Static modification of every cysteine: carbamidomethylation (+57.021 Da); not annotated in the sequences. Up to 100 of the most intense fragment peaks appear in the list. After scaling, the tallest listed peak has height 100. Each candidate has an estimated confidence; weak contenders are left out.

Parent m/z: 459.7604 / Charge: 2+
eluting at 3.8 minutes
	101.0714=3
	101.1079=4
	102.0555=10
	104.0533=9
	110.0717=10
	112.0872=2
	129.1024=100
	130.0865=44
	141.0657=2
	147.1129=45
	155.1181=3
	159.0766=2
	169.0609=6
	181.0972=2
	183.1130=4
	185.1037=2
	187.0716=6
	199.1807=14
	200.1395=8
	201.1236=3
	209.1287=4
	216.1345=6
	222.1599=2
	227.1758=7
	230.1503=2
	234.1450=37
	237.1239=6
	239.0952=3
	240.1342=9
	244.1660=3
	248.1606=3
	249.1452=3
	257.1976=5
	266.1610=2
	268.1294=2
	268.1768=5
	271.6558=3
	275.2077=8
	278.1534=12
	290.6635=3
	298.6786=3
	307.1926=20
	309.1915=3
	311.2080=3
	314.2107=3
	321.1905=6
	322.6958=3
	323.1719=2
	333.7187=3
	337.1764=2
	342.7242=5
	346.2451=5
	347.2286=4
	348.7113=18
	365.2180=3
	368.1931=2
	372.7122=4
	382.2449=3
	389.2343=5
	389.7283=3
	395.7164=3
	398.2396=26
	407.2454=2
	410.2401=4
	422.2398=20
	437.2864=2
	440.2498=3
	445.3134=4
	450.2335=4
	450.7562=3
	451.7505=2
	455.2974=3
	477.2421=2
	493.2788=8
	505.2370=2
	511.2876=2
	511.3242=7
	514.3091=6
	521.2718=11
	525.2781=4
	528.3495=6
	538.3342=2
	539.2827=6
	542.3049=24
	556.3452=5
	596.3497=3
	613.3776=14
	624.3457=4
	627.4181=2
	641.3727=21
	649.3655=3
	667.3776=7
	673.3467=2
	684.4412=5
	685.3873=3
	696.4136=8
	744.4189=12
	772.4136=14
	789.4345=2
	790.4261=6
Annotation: 101.0714 (imm Q); 101.1079 (a1); 102.0555 (imm E); 104.0533 (imm M); 112.0872 (imm R-NH3); 129.1024 (y1-H2O); 130.0865 (y1-NH3); 147.1129 (y1); 268.1768 (b2-NH3); 271.6558 (b4++); 278.1534 (y2); 321.1905 (b5++); 395.7164 (y6++); 450.7562 (prec-H2O++); 514.3091 (a4); 525.2781 (b4-NH3); 542.3049 (b4); 613.3776 (a5); 624.3457 (b5-NH3); 641.3727 (b5); 744.4189 (a6); 772.4136 (b6); 790.4261 (y6)
Proposed peptide: KRQEVMK - likely, 80%
Observed mass: 917.506 Da

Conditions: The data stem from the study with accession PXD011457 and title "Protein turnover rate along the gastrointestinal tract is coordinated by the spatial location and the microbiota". Species: Mus musculus. The sample: fraction: SAX fraction pH 11. Digested with trypsin. Which fragmentation method? HCD.